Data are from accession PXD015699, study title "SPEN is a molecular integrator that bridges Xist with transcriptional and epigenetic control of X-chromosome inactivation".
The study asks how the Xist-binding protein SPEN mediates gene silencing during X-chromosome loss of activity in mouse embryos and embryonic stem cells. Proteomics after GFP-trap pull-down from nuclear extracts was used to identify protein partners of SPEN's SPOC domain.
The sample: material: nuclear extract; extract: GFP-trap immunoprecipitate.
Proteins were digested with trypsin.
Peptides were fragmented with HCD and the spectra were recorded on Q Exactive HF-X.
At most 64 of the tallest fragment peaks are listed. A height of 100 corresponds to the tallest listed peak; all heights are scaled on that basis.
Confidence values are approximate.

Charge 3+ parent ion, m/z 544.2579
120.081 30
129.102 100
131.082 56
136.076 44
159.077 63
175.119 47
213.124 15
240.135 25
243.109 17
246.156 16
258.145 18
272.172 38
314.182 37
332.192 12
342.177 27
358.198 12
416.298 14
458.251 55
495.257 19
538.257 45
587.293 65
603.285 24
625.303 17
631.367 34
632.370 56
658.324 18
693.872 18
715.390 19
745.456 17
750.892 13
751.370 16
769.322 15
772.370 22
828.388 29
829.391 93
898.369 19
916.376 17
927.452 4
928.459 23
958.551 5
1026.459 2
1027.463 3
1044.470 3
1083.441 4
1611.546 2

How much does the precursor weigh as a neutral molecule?
1629.752 Da, found by subtracting 1.00728 from the m/z and multiplying the difference by 3.

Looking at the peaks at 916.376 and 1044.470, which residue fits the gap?
Observed difference: 128.094. Matching residue: lysine (K). Residue mass: 128.095.

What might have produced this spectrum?
EWDREAEKEWPR
Assignment confidence: 0.99

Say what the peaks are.
| m/z | ion |
|---|---|
| 175.119 | y1 |
| 272.172 | y2 |
| 458.251 | y3 |
| 587.293 | y4 |
| 715.390 | y5 |
| 358.198 | y5^2 |
| 658.324 | y10^2 |
| 751.370 | y11^2 |
| 916.376 | b7 |
| 1044.470 | b8 |
| 769.322 | b6-H2O |
| 898.369 | b7-H2O |
| 1026.459 | b8-H2O |
| 538.257 | precursor-H2O^3 |
| 1027.463 | b8-H2O iso1 |
Likely also present: SAVGFEYQGK, charge 2, m/z 543.27; its peaks: b2 159.077, b3 258.145, y3 332.192, y4 495.257, y7 828.388, y8 927.452